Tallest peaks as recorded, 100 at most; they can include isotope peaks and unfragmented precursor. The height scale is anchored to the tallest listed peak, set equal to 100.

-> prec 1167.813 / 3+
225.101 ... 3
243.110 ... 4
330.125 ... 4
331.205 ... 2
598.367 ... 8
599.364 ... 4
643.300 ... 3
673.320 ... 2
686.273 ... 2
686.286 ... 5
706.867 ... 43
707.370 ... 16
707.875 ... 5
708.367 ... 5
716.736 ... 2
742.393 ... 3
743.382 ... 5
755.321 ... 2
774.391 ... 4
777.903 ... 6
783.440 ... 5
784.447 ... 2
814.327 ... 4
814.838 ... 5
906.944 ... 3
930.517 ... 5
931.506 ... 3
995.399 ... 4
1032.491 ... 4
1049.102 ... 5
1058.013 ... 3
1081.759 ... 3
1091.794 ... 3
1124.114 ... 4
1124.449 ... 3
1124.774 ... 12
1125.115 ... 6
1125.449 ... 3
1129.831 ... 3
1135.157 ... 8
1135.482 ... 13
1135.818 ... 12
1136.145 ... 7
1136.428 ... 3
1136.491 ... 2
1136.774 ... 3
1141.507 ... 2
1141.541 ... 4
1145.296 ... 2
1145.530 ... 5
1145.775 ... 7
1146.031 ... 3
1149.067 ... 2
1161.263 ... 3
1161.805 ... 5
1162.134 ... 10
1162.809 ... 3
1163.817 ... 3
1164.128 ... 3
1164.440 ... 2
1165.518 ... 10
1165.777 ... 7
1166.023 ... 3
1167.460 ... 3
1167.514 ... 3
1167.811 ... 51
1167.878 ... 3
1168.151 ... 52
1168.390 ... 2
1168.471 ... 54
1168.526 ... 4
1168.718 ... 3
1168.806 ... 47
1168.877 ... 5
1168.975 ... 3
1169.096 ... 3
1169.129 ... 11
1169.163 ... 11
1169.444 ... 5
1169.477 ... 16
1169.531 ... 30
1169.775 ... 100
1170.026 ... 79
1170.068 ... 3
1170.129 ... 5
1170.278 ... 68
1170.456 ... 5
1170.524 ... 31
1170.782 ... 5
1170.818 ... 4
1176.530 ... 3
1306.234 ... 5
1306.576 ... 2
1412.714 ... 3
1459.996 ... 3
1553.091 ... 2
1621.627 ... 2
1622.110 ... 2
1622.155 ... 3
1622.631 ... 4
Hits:
* KPATPAEDDEDDDIDLFGS[+79.9663]DNEEEDKEAAQL: possible
Ion assignments:
- 774.391: y7
- 1032.491: y9
- 995.399: y17(2+)
- 814.327: b15(2+)
- 1621.627: b29(2+)
- 1135.157: parent-H3PO4(3+)
- 1161.805: parent-H2O(3+)
- 1167.811: parent(3+)
- 1135.482: parent-H3PO4(3+) M+1
- 1135.818: parent-H3PO4(3+) M+2
- 1136.145: parent-H3PO4(3+) M+3
- 1162.134: parent-H2O(3+) M+1
- 1168.151: parent(3+) M+1

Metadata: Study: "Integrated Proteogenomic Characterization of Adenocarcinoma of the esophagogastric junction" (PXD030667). Sample from Homo sapiens. The peptides result from digestion with trypsin. Measurements were performed with autoflex as the instrument.